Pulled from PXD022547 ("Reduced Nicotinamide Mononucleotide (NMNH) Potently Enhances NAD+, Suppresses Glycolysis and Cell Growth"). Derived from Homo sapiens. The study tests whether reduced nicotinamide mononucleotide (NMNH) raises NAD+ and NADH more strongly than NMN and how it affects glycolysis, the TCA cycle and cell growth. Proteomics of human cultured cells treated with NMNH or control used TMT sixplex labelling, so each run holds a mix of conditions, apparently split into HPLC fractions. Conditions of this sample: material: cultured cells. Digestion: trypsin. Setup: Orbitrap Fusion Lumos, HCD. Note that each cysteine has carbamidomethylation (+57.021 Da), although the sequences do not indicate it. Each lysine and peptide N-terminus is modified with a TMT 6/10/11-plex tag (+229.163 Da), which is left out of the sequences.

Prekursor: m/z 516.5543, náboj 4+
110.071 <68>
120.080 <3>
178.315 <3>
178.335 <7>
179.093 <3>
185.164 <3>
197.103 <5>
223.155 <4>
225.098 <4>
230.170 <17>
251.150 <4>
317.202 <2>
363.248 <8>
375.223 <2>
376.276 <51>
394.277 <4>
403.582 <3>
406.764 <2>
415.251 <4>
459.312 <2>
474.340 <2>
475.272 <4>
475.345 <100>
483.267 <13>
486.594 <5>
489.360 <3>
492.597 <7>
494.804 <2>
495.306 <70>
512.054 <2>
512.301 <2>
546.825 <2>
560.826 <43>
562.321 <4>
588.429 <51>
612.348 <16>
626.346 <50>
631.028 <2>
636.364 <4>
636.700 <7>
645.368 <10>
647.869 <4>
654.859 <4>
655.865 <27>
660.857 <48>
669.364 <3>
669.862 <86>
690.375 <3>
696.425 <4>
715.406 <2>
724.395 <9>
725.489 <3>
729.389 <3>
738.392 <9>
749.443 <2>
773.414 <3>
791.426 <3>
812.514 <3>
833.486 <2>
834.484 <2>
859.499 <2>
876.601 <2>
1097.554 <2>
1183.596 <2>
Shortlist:
  SLKSDMMSHLVK (high, 99%)
Modifications: only the fixed ones
Share of listed intensity explained: 78%
Precursor neutral mass: 2062.188 Da
Residues whose order the peaks leave open: L2-K3, S4-D5
Ions assigned:
imm. H: 110.071
internal SH-CO: 197.103
internal HL-CO: 223.155
internal SH: 225.098
tag ion: 230.170
internal HL: 251.150
b(1): 317.202
y(4) 2+: 363.248
y(1): 376.276
b(3) 2+: 394.277
y(5) 2+: 406.764
y(2): 475.345
b(9) 3+: 492.597
b(5) 2+: 495.306
precursor-H2O 4+: 512.054
precursor-NH3 4+: 512.301
b(6) 2+: 560.826
y(3): 588.429
b(7) 2+: 626.346
b(8)-H2O 2+: 660.857
b(8) 2+: 669.862
y(4): 725.489
b(9)-H2O 2+: 729.389
b(9) 2+: 738.392
y(5): 812.514
Likely also present: ANFQTIGLSAAAR/3 at m/z 516.96, with b(2) 415.251, b(3) 562.321, y(7) 645.368, b(4) 690.375, b(5) 791.426, y(9) 859.499